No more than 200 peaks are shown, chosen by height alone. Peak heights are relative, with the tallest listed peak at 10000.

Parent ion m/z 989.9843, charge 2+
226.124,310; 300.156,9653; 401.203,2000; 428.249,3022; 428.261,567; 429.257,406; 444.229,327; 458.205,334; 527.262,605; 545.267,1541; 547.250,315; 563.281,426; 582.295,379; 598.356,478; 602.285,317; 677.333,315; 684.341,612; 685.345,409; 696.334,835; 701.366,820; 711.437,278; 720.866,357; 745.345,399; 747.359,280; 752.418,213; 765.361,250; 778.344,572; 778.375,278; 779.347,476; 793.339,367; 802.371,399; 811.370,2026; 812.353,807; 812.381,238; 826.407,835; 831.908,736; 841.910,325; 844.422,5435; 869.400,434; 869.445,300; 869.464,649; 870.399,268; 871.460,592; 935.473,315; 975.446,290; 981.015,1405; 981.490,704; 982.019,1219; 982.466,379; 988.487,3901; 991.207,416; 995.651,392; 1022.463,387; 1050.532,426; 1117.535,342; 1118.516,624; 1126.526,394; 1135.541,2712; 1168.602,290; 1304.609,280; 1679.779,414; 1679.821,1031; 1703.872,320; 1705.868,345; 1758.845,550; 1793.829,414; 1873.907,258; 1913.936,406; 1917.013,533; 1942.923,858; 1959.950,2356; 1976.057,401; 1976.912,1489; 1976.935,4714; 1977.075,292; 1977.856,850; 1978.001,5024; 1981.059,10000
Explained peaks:
* 300.156 = y3 +PPS
* 401.203 = y4 +T
* 747.359 = y7 +AFQ
* 844.422 = y8 +P
* 1168.602 = y11 +PNL
* 582.295 = b5
* 696.334 = b6 +N
* 811.370 = b7 +D
* 1022.463 = b9 +PN
* 1135.541 = b10 +L
* 1679.821 = b15
* 1873.907 = b17 +PP
* 826.407 = y8-H2O
* 793.339 = b7-H2O
* 1117.535 = b10-H2O
* 1118.516 = b10-NH3
* 1758.845 = b16-H2O
* 812.381 = b7 13C
First choice: TYGFLNDPNLPAFQTPPS
Est. probability: 0.99
Mods: none
Chemical formula: C92H131N21O28
Calculated monoisotopic mass: 1977.9472 Da
Error: +3.4 ppm
Intensity explained: 33%
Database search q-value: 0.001
Protein match: Capsid and scaffold protein (A0A6M4B771)
Protein positions: 207-224
Precursor neutral mass: 1977.954 Da
Peptide ends: one end was not made by the enzyme

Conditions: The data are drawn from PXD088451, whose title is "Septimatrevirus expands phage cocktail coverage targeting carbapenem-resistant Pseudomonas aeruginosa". Proteins were digested with trypsin. The experiment used timsTOF HT as its mass spectrometer.